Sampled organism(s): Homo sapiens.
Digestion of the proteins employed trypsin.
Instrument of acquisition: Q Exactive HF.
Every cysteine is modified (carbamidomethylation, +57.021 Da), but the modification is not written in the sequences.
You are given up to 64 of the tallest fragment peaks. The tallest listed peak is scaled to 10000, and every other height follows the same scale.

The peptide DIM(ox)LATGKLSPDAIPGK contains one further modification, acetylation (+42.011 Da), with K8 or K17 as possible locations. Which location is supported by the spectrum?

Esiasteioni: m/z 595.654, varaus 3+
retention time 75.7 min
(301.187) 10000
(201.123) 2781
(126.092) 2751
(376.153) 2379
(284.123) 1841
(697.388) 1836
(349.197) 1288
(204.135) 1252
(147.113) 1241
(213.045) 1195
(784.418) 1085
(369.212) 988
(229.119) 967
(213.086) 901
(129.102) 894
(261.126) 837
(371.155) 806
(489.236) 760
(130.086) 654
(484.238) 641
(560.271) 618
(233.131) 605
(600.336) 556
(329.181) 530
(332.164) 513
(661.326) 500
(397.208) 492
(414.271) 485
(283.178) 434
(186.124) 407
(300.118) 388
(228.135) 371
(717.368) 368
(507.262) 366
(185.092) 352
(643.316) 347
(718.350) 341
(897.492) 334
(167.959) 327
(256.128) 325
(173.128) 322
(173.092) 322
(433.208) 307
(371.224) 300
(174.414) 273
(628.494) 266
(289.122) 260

The modified residue is K8: DIM(ox)LATGK(ac)LSPDAIPGK. ion(s): y3 at 301.187, y7(2+) at 349.197 and y7 at 697.388 | fits: K8 | does not fit: K17.

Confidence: 99%
Peak annotations: y1 147.113, y2 204.135, y3 301.187, y4 414.271, y6 600.336, y7 697.388, y7(2+) 349.197, y8 784.418, y9 897.492, b2 229.119, b3 376.153, b4 489.236, b5 560.271, b6 661.326, b7 718.350, y1-H2O 129.102, y1-NH3 130.086, y2-H2O 186.124, y3-H2O 283.178, b6-H2O 643.316, a2 201.123, int(AT) 173.092, int(SP) 185.092, int(PD) 213.086, int(GK(ac)) 228.135, int(IM(ox)-CO) 233.131, int(IM(ox)) 261.126, int(PDA) 284.123, int(SPD) 300.118, int(TGK(ac)) 329.181, int(M(ox)LA) 332.164, int(SPDA) 371.155, int(PDAI) 397.208, int(M(ox)LAT) 433.208, imm. K(ac)-NH3 126.092